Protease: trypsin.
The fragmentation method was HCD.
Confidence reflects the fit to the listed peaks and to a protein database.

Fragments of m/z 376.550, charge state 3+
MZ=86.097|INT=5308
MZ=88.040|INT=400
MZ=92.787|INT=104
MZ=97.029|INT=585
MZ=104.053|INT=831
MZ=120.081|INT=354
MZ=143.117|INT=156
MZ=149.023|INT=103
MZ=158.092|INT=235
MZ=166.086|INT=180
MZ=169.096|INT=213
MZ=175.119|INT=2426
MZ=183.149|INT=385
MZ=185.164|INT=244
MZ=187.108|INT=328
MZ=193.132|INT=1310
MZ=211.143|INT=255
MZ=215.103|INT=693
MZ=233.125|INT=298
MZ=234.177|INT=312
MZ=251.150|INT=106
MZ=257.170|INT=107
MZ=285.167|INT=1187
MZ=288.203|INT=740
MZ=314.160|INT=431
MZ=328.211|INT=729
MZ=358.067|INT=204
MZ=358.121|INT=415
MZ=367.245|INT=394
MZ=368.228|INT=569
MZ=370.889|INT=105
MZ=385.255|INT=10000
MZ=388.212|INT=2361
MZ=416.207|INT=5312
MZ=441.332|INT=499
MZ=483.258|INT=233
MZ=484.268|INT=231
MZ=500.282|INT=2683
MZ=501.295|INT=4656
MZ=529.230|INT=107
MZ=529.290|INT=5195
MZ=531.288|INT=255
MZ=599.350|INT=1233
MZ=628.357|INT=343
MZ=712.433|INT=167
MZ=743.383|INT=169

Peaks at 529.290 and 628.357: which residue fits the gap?
Observed 99.067, residue mass 99.068, matched to valine (V).

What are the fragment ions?
* 385.255 = y3
* 416.207 = b4
* 86.097 = Imm-L/I
* 529.290 = b5
* 501.295 = a5
* 500.282 = y4
* 175.119 = y1
* 388.212 = a4
* 193.132 = y3^2+
* 599.350 = y5
* 285.167 = b3
* 104.053 = Imm-M
* 288.203 = y2
* 215.103 = int. VD
* 368.228 = y3-NH3
* 88.040 = Imm-D
* 367.245 = y3-H2O
* 183.149 = int. PL-CO
* 628.357 = b6
* 187.108 = int. VD-CO
* 211.143 = int. PL
* 158.092 = y1-NH3
* 483.258 = y4-NH3
* 743.383 = b7
* 712.433 = y6
* 257.170 = a3

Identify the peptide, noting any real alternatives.
* R[Methyl]GGMIVDPLR	very high

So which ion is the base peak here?
The peak at m/z 385.255 is assigned to y3, which represents the last 3 residues (PLR), charge 1+.